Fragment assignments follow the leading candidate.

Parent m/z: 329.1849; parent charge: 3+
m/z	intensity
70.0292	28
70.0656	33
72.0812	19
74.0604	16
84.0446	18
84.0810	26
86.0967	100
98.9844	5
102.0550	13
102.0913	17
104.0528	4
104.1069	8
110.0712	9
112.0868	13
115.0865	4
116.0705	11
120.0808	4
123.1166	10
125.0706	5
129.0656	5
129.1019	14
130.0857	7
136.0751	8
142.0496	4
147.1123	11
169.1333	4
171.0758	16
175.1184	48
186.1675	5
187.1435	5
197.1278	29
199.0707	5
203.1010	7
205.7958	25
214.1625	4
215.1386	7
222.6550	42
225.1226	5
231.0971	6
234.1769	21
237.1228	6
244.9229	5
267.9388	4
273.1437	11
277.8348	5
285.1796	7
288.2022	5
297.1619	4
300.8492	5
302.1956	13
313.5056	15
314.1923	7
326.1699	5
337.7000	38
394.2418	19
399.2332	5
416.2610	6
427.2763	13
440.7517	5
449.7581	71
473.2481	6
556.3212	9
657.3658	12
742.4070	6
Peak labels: y1 +R 175.1184, y2 +L 288.2022, y3++ +R 222.6550, y5++ +ET 337.7000, b1 +(+26.02)-D 142.0496, y3-NH3 427.2763, y5-NH3 657.3658, immonium V 72.0812, immonium T 74.0604, immonium E-H2O 84.0446, immonium L/I 86.0967, immonium E 102.0550, immonium R-NH3 112.0868
Candidate peptides:
#1 (+26.02)-DAVETRLR	70%
#2 none of these	30%
Observed mass: 984.533 Da

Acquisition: Sample: Mus musculus. The sample: genotype: wild type; treatment: IgG control pull-down. Protein digestion was performed with trypsin. The instrument was Q Exactive, and the fragmentation method was HCD.